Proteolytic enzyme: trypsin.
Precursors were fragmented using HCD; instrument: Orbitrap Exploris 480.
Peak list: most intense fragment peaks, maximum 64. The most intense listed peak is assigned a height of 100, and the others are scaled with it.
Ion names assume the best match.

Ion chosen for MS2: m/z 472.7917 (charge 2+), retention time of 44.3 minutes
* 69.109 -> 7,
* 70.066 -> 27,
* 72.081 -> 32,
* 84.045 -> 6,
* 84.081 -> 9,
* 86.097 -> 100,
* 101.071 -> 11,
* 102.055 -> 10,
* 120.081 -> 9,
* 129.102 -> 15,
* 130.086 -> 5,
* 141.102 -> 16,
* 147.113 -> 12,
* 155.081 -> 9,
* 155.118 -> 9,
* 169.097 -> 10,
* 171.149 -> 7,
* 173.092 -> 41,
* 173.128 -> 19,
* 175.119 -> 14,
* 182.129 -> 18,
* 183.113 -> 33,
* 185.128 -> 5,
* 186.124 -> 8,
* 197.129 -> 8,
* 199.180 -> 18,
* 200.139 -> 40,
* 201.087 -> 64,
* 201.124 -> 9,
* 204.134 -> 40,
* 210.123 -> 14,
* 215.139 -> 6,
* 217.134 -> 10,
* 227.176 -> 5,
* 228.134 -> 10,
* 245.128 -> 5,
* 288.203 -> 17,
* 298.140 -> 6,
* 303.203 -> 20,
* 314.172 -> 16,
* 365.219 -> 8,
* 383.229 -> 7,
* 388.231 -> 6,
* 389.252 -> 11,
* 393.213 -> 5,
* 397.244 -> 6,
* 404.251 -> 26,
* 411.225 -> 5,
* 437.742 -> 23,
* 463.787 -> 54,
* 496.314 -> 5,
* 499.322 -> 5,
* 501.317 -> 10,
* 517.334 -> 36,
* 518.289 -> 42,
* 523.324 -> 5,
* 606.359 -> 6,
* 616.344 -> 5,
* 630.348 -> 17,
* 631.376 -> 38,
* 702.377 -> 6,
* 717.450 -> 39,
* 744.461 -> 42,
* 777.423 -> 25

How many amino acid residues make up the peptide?
A total of 9 residues.

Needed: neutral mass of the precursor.
943.569 Da [(m/z − 1.00728) × 2].

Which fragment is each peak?
72.081: imm(V)
84.045: imm(Q-NH3)
84.081: imm(K-NH3)
86.097: imm(L/I)
101.071: a1+
129.102: y1-H2O+
130.086: y1-NH3+
147.113: y1+
186.124: y2-H2O+
200.139: a2+
204.134: y2+
210.123: b2-H2O+
228.134: b2+
298.140: b3-NH3+
303.203: y3+
404.251: y4+
411.225: b4-NH3+
463.787: parent-H2O++
499.322: y5-H2O+
517.334: y5+
523.324: b5-H2O+
717.450: y7+

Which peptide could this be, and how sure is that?
QVSILTVGK
Confidence: near certain, 99%

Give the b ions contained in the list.
b2.

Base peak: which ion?
The ion observed at m/z 86.097 is imm(L/I). It represents the immonium ion of leucine or isoleucine.

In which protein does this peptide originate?
ATP synthase gamma chain (atpG, A1B8N9), residues 115 to 123.